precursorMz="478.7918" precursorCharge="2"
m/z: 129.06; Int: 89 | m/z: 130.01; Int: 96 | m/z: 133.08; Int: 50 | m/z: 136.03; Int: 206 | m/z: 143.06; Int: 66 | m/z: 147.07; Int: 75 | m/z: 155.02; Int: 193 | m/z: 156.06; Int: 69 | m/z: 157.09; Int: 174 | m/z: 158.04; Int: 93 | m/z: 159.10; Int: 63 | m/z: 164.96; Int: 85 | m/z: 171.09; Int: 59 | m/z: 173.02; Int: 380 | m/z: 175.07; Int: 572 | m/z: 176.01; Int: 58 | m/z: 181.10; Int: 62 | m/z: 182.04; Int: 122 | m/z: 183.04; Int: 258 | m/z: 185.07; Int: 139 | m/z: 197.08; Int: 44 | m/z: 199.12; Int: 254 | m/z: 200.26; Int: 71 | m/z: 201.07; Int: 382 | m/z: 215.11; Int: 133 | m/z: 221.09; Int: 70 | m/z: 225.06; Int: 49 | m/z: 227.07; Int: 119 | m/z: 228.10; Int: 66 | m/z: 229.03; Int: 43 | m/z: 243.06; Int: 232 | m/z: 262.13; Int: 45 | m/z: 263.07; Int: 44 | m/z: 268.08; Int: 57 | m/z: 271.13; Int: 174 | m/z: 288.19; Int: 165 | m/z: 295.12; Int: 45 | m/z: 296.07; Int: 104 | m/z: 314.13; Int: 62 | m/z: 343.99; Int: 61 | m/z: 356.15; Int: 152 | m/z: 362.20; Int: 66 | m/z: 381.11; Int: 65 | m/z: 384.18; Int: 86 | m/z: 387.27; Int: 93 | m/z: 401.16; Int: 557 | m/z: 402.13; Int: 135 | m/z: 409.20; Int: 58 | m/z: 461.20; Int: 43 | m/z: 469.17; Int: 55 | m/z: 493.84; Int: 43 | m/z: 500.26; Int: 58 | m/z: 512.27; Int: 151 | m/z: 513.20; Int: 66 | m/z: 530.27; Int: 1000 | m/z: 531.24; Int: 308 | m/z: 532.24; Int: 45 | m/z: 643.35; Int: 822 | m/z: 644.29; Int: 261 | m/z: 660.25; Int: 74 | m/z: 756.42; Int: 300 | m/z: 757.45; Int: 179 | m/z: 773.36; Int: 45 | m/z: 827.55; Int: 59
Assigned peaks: 175.07 y1 +R | 288.19 y2 +L | 401.16 y3 +L | 530.27 y4 +E | 643.35 y5 +L | 756.42 y6 +L | 827.55 y7 +A | 201.07 b2 +EA | 314.13 b3 +L | 157.09 y1-H2O | 271.13 y2-NH3 | 384.18 y3-NH3 | 512.27 y4-H2O | 183.04 b2-H2O | 296.07 b3-H2O | 409.20 b4-H2O | 173.02 a2 | 402.13 y3 isotope | 531.24 y4 isotope | 644.29 y5 isotope | 757.45 y6 isotope
Proposed peptide: EALLELLR
How sure: 85%
Mods: none; Molecular formula: C43H77N11O13; Share of listed intensity explained: 63%; Observed mass: 955.569 Da; Stretches of unproven order: none

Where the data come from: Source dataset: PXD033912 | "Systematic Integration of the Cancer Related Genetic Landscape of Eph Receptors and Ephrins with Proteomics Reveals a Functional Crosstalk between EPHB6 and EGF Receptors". Species sampled: Homo sapiens. Sample details: strain: HEK293 Flp-In T-REx; material: cells; extract: streptavidin pulldown (BioID). Note that the instrument was Orbitrap Fusion. Expect fragment mass errors of up to 0.5 m/z.